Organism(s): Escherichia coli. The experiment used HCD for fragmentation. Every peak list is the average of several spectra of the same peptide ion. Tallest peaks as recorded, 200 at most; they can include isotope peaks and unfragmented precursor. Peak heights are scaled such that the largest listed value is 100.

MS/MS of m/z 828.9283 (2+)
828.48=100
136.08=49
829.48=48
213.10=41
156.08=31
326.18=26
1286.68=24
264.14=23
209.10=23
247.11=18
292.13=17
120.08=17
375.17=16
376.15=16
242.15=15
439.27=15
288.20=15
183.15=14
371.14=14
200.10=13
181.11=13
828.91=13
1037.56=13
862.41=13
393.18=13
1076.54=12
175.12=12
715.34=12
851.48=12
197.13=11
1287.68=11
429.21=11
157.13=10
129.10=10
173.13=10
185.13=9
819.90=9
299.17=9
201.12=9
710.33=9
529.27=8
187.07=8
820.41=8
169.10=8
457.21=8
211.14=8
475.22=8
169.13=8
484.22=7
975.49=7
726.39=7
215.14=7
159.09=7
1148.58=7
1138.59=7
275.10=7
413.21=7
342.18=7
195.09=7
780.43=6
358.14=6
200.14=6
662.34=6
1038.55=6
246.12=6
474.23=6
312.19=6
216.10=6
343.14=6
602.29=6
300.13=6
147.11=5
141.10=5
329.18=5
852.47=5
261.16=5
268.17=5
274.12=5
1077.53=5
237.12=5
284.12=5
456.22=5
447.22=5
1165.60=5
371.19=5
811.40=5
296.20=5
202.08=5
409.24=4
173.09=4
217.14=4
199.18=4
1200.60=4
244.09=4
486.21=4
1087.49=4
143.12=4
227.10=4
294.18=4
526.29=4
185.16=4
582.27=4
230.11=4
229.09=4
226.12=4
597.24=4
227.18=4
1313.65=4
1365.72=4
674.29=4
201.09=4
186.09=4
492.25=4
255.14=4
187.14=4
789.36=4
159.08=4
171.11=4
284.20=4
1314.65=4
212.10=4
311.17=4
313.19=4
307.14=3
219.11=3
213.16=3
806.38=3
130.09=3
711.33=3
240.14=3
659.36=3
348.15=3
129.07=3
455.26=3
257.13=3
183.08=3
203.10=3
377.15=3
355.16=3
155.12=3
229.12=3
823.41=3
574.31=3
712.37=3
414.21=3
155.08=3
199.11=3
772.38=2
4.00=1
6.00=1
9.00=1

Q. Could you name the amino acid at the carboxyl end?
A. Histidine (H)

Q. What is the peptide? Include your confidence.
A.
1) QYTVQWANNIIIGH - almost certain

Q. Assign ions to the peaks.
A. 156.08 y1, 213.10 y2, 326.18 y3, 439.27 y4, 780.43 y7, 851.48 y8, 1037.56 y9, 1165.60 y10, 1365.72 y12, 292.13 b2, 393.18 b3, 492.25 b4, 806.38 b6, 195.09 y2-H2O, 1148.58 y10-NH3, 274.12 b2-H2O, 275.10 b2-NH3, 375.17 b3-H2O, 376.15 b3-NH3, 474.23 b4-H2O, 475.22 b4-NH3, 602.29 b5-H2O, 789.36 b6-NH3, 1087.49 b9-H2O, 1313.65 b11-H2O, 264.14 a2, 284.20 IIG internal, 300.13 ANN internal, 311.17 TVQ-H2O internal, 329.18 TVQ internal, 342.18 NNI internal, 413.21 ANNI internal, 414.21 VQW internal, 455.26 NNII internal, 486.21 WANN internal, 136.08 Imm-Y, 159.09 Imm-W, 377.15 b3-NH3 iso1, 1038.55 y9 iso1, 1314.65 b11-H2O iso1

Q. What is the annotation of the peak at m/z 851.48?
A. m/z 851.48: y8, the last 8 residues (ANNIIIGH), charge 1+.

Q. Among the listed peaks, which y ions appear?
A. y1, y2, y3, y4, y7, y8, y9, y10 and y12.

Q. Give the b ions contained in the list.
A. b2, b3, b4 and b6.